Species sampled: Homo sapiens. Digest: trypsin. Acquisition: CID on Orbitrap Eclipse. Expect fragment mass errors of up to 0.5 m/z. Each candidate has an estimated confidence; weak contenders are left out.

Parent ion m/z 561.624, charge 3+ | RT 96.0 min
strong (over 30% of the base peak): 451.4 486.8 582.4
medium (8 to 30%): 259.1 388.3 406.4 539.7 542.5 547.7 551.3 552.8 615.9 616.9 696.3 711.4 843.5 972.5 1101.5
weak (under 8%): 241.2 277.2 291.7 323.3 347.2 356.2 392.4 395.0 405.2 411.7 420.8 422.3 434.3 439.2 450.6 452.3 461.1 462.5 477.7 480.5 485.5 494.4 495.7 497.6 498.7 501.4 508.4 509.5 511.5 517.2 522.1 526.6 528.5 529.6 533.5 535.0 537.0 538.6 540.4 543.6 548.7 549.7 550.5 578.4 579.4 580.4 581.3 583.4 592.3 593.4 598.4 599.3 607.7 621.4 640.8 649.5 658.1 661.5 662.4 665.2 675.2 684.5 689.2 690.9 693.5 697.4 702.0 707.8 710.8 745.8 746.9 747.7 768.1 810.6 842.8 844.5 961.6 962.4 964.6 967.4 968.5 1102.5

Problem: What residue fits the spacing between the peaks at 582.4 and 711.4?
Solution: The residue matching the gap of 129.0 is glutamate (E), residue mass 129.0.

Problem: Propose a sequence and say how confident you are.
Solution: (tmtpro)-EFDFEEMK(tmtpro)
Estimated confidence: 99%
Close rivals: -

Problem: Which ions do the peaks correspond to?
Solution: y1 at 451.4; y2 at 582.4; y3 at 711.4; y4++ at 420.8; y5++ at 494.4; b2 at 581.3; b3 at 696.3; b4 at 843.5; b5 at 972.5; b5++ at 486.8; b6 at 1101.5; b6++ at 551.3; y3-H2O at 693.5; y1 M+1 at 452.3; y2 M+1 at 583.4; b3 M+1 at 697.4; b4 M+1 at 844.5

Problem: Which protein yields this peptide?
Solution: Rab GDP dissociation inhibitor beta (GDI2, P50395), residues 428 to 435.

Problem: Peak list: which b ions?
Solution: b2, b3, b4, b5 and b6.